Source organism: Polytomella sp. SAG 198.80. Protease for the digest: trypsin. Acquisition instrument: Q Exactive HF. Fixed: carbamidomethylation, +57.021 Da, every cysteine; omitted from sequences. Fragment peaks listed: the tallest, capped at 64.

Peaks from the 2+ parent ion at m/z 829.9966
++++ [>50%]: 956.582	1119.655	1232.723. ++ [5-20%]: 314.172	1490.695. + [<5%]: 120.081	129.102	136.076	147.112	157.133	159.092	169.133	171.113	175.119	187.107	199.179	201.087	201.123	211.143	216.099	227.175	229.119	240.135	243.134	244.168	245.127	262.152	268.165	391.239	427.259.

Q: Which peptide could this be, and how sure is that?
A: EAILLYGQGILLLSR 99%

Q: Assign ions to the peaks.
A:
175.119  y1
262.152  y2
956.582  y9
1119.655  y10
201.087  b2
314.172  b3
427.259  b4
245.127  y2-NH3
171.113  int GI
199.179  int IL-CO
201.123  int LS
227.175  int IL
136.076  imm(Y)

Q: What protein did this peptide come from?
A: ABC transporter domain-containing protein (PPAR00522_LOCUS1619, A0A7S0UKE2, Polytomella parva), residues 91 to 105.

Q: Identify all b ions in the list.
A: b2, b3 and b4.